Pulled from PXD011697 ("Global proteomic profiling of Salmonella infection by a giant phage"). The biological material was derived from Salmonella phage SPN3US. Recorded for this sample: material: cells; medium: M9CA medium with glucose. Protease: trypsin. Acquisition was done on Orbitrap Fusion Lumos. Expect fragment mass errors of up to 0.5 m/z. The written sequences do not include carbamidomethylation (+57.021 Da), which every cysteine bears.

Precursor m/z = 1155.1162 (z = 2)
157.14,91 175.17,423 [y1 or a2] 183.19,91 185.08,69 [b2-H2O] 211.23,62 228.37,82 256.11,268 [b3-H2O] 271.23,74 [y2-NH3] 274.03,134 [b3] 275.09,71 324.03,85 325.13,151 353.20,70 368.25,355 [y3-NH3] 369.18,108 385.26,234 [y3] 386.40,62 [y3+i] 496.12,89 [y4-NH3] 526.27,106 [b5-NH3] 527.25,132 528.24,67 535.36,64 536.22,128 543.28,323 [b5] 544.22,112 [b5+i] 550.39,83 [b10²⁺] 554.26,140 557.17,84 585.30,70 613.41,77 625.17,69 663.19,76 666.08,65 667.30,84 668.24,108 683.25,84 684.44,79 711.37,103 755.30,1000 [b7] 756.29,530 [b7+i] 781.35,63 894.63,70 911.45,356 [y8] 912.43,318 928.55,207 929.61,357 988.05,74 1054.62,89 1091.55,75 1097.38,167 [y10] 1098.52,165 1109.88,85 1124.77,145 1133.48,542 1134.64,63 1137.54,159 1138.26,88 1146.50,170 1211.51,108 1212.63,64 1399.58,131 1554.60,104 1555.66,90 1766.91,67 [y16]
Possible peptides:
1. TTALRPDCAIIGEPTSLQPIR [90%]
Mods: only the fixed ones; Formula: C99H169N29O32S; Calculated monoisotopic mass: 2308.2209 Da; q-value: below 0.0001